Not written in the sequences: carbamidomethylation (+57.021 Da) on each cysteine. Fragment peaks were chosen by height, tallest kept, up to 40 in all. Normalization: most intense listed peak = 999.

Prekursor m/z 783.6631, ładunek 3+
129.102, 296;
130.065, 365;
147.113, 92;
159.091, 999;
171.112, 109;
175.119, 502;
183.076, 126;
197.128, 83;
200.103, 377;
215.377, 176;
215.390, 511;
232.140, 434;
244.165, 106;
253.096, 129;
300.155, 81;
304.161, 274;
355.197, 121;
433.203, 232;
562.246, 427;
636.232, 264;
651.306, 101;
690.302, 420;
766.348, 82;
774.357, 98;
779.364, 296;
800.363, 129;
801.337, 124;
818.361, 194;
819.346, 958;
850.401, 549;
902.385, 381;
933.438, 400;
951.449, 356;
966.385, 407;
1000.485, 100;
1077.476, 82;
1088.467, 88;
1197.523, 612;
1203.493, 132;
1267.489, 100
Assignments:
mz,ion
159.091,imm. W
171.112,b2
175.119,y1
200.103,internal GAA
300.155,b3
304.161,y2
433.203,y3
562.246,y4
651.306,b6
690.302,y5
779.364,b8
801.337,y6-H2O
819.346,y6
850.401,b9
902.385,y7-CH4SO
933.438,b10-H2O
951.449,b10
966.385,y7
1088.467,y8-CH4SO
1197.523,b12
1203.493,y9-CH4SO
1267.489,y9
Sequence: IGEVHDGAATMDWM(ox)EQEQ(deam)ER
Confidence in the match: almost certain, 98%
Other contenders: nothing close
Modifications: oxidation on M14 and deamidation on Q18 | Monoisotopic mass: 2347.9685 Da | Error: -0.4 ppm | Matched intensity: 70% | Backbone bonds with an ion: 15 of 19 | Precursor neutral mass: 2347.967 Da | Residues the ladder does not order: I1-G2, V4-D6, G7-A8

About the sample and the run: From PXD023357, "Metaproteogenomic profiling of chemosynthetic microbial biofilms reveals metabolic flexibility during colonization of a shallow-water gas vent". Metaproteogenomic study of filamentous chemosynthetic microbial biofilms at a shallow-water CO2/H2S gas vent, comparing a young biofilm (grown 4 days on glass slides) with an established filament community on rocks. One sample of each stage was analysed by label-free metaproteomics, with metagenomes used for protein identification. Experimental condition: organism: microbial mat metagenome (Epsilon- and Gammaproteobacteria); material: filamentous microbial biofilm; setting: shallow-water marine gas vent, about 3 m depth; extract: total protein, Laemmli buffer and urea, in-gel trypsin digest; method: label-free nanoLC-MS/MS, C18, Q Exactive HF, data-dependent acquisition. enzyme=trypsin.